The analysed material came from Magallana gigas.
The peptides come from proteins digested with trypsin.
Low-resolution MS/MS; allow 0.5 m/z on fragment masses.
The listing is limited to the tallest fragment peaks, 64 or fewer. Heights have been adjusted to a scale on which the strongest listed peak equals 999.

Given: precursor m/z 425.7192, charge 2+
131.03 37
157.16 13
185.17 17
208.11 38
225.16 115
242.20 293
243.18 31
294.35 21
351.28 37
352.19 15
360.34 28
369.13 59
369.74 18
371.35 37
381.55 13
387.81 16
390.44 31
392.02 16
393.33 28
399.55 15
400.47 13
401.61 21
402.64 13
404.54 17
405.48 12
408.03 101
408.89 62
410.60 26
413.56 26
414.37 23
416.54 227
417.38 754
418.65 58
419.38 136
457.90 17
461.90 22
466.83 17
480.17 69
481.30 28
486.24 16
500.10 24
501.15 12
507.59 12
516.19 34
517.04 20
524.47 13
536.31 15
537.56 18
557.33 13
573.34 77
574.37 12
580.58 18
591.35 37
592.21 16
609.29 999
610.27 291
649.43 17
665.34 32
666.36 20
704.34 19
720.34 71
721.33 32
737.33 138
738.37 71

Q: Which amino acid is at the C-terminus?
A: K, that is, lysine.

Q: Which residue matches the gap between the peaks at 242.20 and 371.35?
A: Gap of 129.15 observed, consistent with residue mass 129.04 for glutamate (E).

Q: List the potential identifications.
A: LQEEGFK
Certainty: almost certain

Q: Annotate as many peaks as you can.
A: {"b2-NH3": 225.16, "b2": 242.20, "y2": 294.35, "y3": 351.28, "b3": 371.35, "p-H2O^2": 416.54, "y4": 480.17, "y4 M+1": 481.30, "y5-H2O": 591.35, "y5-H2O M+1": 592.21, "y5": 609.29, "y5 M+1": 610.27, "y6-NH3": 720.34, "y6-NH3 M+1": 721.33, "y6": 737.33, "y6 M+1": 738.37}

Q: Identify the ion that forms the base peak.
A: The signal at m/z 609.29 is annotated y5: the last 5 residues (EEGFK), charge 1+.